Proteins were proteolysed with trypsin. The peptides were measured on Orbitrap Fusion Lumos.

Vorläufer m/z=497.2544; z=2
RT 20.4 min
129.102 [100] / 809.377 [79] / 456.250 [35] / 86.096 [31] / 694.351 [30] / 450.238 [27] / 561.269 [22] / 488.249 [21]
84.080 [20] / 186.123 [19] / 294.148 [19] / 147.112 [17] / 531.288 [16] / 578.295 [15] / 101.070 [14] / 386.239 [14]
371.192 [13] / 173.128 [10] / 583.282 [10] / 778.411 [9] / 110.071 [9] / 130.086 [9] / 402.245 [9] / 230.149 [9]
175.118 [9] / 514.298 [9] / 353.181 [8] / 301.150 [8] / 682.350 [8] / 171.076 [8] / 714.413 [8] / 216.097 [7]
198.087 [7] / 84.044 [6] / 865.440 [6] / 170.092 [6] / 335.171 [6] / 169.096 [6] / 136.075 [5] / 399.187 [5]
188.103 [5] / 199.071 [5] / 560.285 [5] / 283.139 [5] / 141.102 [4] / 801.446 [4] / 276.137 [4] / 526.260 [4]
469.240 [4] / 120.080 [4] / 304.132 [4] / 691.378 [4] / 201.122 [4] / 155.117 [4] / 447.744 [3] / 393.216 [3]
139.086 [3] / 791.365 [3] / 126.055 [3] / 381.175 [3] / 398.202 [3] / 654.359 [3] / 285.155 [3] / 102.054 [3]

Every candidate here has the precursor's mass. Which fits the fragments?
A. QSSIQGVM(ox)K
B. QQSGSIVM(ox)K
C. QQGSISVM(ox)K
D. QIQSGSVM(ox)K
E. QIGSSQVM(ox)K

QSSIQGVM(ox)K, choice A. b and y ion matches: 9 for A, 4 for B, 4 for C, 4 for D and 4 for E.

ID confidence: confident, 99%
Peak identities:
84.04  imm Q-NH3
84.08  imm K-NH3
86.10  imm L/I
101.07  a1+
129.10  y1-H2O+
130.09  y1-NH3+
147.11  y1+
188.10  a2+
198.09  b2-H2O+
199.07  b2-NH3+
216.10  b2+
230.15  y2-CH4SO+
276.14  y2-H2O+
285.16  int QGV
294.15  y2+
304.13  int GVM(ox)
386.24  y4-CH4SO+
393.22  y3+
398.20  b4-H2O+
399.19  b4-NH3+
450.24  y4+
488.25  precursor-H2O++
514.30  y5-CH4SO+
526.26  b5-H2O+
561.27  y5-NH3+
578.30  y5+
583.28  b6-H2O+
682.35  b7-H2O+
691.38  y6+
714.41  y7-CH4SO+
778.41  y7+
801.45  y8-CH4SO+
865.44  y8+
Likely co-fragmented peptide: GKDYELNR [z=2] - y1+ 175.12, b2+ 186.12, b3+ 301.15, y3+ 402.25, y4+ 531.29, y5+ 694.35, y6+ 809.38